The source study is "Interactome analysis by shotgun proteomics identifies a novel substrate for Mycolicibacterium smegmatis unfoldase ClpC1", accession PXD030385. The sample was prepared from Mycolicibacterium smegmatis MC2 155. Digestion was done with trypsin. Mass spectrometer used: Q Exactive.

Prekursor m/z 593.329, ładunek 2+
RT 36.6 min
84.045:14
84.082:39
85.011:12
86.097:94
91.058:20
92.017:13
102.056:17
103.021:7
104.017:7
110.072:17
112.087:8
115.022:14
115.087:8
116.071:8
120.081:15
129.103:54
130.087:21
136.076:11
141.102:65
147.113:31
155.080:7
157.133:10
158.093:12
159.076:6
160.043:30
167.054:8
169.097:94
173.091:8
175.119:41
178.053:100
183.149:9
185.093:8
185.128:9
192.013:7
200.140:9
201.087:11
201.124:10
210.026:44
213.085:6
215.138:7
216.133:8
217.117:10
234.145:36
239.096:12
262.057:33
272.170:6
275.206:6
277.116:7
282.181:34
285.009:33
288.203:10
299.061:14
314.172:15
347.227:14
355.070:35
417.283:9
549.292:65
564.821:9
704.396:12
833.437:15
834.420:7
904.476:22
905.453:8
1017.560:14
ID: [+26.0157]-AALAESAEAAKK
Conf.: tentative, 50%
Close rivals: none in contention
Precursor neutral mass: 1184.643 Da
Peak labels: 84.045: E-H2O immonium, 84.082: K-NH3 immonium, 86.097: L/I immonium, 102.056: E immonium, 129.103: y_1-H2O, 130.087: y_1-NH3, 141.102: a_2, 147.113: y_1, 169.097: b_2, 275.206: y_2, 282.181: b_3, 314.172: internal LAE, 417.283: y_4, 704.396: y_7, 833.437: y_8, 904.476: y_9, 1017.560: y_10